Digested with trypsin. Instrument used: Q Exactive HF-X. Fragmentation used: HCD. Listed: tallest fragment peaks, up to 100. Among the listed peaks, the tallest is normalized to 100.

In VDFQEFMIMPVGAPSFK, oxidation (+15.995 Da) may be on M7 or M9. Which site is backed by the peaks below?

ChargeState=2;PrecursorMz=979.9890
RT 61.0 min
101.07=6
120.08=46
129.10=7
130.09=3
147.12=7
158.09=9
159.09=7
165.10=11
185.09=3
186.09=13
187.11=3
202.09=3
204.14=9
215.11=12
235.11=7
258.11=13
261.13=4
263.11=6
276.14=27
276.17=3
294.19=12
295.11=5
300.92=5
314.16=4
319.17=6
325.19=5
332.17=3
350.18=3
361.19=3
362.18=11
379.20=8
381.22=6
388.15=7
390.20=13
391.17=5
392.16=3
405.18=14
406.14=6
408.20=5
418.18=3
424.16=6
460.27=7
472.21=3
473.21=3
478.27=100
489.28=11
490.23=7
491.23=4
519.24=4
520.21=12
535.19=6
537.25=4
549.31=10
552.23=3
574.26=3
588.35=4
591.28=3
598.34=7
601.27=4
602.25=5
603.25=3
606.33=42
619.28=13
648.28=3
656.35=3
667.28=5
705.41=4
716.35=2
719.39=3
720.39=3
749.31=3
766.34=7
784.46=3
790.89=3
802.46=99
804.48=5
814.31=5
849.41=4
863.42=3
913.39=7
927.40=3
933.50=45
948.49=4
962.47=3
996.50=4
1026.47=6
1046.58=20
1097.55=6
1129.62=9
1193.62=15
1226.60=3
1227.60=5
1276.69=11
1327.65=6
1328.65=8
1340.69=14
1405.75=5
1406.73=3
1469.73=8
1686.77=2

M7 is the modified position, so the peptide reads VDFQEFM(+15.99)IMPVGAPSFK. It is M7, and not M9, that fits b7 at 913.39, y9 at 933.50 and y10 at 1046.58.

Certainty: confident
Peak identities: 478.27 y4; 802.46 y8; 120.08 imm(F); 933.50 y9; 606.33 y6; 276.14 int(FQ); 1046.58 y10; 1193.62 y11; 1340.69 y12; 405.18 int(FQE); 258.11 int(QE); 619.28 b5; 294.19 y2; 520.21 int(DFQE); 215.11 b2; 1276.69 y12-CH4SO; 362.18 b3; 549.31 y5; 1129.62 y11-CH4SO; 1469.73 y13; 913.39 b7; 460.27 y4-H2O; 147.12 y1; 129.10 y1-H2O; 490.23 b4; 235.11 int(SF); 766.34 b6; 381.22 y3; 101.07 imm(Q); 263.11 int(DF); 1026.47 b8; 424.16 int(EFM(+15.99)); 295.11 int(FM(+15.99)); 391.17 int(DFQ); 325.19 int(PVGA); 408.20 int(FM(+15.99)I); 602.25 b5-NH3; 705.41 y7; 261.13 int(M(+15.99)I); 314.16 int(PSF-H2O); 537.25 int(EFM(+15.99)I); 601.27 b5-H2O; 130.09 y1-NH3; 332.17 int(PSF); 962.47 b8-CH4SO; 790.89 y14-NH3(2+); 187.11 a2; 591.28 a5; 185.09 int(PS); 276.17 y2-H2O; 473.21 b4-NH3